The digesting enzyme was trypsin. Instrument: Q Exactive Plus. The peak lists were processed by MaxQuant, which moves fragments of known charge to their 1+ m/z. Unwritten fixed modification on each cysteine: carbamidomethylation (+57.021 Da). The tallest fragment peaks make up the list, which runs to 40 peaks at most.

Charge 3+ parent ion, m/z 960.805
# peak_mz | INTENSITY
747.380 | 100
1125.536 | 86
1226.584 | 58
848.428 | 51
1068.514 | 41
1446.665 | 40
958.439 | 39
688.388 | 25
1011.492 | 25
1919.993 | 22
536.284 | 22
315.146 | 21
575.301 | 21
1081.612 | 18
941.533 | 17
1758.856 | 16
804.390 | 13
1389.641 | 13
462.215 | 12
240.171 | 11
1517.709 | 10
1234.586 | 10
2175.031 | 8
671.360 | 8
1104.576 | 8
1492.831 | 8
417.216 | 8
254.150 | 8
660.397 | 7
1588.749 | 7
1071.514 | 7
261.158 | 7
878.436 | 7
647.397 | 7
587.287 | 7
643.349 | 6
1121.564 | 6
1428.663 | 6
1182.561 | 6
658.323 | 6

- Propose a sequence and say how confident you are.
  LFWQLPGVYSTAAGYTGGYTPNPTYR
Match confidence: 99%

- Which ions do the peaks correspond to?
  254.150  int(PGV)
261.158  b2
315.146  int(WQ)
417.216  int(PGVY)
462.215  int(FWQ)
536.284  y4
575.301  b4
671.360  b5-NH3
688.388  b5
747.380  y6
848.428  y7
941.533  b8
1011.492  y8
1068.514  y9
1104.576  b9
1125.536  y10
1226.584  y11
1389.641  y12
1428.663  y13-H2O
1446.665  y13
1517.709  y14
1588.749  y15
2175.031  y21-H2O

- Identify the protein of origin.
  Peptide methionine sulfoxide reductase MsrA (msrA, A0A7H8UA43), residues 59 to 84.

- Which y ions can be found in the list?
  y4, y6, y7, y8, y9, y10, y11, y12, y13, y14 and y15.

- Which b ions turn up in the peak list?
  b2, b4, b5, b8 and b9.

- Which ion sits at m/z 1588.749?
  The peak at m/z 1588.749 is the ion y15, which here means the last 15 residues (AAGYTGGYTPNPTYR), charge 1+.